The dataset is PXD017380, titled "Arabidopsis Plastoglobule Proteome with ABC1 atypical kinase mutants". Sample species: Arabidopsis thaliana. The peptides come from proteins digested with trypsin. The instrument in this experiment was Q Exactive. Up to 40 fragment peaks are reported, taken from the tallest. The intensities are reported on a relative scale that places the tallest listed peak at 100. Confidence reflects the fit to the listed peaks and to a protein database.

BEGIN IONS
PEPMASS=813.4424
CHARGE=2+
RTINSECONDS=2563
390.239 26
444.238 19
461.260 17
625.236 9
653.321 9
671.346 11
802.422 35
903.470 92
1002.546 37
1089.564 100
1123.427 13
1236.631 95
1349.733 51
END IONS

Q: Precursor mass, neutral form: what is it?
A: Take the m/z, subtract 1.00728, multiply what remains by 2, and you get 1624.870 Da.

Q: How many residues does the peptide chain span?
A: Its length is 14 residues.

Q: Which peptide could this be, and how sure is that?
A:
#1 LYLFSVTGNGLQWK (99%)

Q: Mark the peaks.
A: b3 390.239, y3 461.260, y7 802.422, y8 903.470, y9 1002.546, y10 1089.564, y11 1236.631, y12 1349.733

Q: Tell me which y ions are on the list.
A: y3, y7, y8, y9, y10, y11 and y12.

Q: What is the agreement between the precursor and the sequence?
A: Calculation gives m/z 813.4379, hence an error of +5.5 ppm.